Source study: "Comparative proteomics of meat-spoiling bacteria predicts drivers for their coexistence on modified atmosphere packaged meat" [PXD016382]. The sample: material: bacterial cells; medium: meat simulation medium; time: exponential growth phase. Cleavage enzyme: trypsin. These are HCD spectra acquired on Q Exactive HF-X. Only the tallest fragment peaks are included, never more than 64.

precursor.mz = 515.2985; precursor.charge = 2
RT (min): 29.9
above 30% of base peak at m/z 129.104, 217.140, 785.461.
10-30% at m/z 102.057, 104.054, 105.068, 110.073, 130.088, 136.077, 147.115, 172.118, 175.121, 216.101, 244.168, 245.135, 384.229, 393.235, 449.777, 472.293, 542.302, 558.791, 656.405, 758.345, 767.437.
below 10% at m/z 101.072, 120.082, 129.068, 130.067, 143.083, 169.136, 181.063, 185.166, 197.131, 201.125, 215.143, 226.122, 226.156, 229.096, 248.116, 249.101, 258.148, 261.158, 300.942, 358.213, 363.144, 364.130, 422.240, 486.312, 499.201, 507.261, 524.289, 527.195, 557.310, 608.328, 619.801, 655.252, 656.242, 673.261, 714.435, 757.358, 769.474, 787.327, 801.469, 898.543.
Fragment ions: imm(E) at 102.057; imm(M) at 104.054; y1-H2O at 129.104; y1-NH3 at 130.088; y1 at 147.115; a2 at 217.140; y2-H2O at 226.156; y2 at 244.168; b2 at 245.135; y3 at 358.213; y7-H2O(2+) at 384.229; y7(2+) at 393.235; y8(2+) at 449.777; y4 at 486.312; y7 at 785.461; y8 at 898.543
Proposed peptide: MIEGIKNPK
How sure: 0.99
Mods: none
Molecular formula: C45H80N12O13S
Theoretical neutral mass: 1028.5689 Da
Explained intensity: 46%
Bond coverage: 6 of 8
Precursor neutral mass: 1028.582 Da